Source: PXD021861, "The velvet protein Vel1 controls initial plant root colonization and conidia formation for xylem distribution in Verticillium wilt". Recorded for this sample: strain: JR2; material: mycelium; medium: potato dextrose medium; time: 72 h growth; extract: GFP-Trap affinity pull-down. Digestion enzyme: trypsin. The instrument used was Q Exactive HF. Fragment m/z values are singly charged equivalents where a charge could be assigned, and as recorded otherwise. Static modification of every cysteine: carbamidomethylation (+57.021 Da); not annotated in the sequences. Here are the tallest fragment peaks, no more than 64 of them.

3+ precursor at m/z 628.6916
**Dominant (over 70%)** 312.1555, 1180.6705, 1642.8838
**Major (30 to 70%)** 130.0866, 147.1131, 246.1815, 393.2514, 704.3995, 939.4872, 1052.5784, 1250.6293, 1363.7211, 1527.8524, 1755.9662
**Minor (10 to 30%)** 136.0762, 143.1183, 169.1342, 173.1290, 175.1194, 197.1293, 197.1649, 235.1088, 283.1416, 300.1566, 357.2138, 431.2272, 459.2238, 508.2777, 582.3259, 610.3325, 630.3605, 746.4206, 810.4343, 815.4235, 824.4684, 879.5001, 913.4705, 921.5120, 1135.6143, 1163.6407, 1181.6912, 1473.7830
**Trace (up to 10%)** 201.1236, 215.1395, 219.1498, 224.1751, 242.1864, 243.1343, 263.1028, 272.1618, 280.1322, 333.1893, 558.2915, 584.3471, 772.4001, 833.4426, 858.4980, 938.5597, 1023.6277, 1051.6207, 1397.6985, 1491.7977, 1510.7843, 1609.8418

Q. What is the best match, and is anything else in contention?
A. KLDARPGLSLEPVDFVK 0.99

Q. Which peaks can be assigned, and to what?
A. y1-NH3 130.0866; y1 147.1131; int LS-CO 173.1290; y3++ 197.1293; int LS 201.1236; int LE-CO 215.1395; b2-H2O 224.1751; int DF-CO 235.1088; b2 242.1864; int LE 243.1343; y2 246.1815; int DF 263.1028; int LDA 300.1566; int PVD 312.1555; b3 357.2138; y3 393.2514; int PVDF 459.2238; y4 508.2777; int PVDFV 558.2915; b11-NH3++ 582.3259; b5 584.3471; b12-H2O++ 630.3605; y6 704.3995; b14++ 746.4206; y7-H2O 815.4235; y7 833.4426; b9-NH3 921.5120; a10 1023.6277; b10 1051.6207; b11-NH3 1163.6407; b11 1180.6705; y14 1527.8524; y15 1642.8838; y16 1755.9662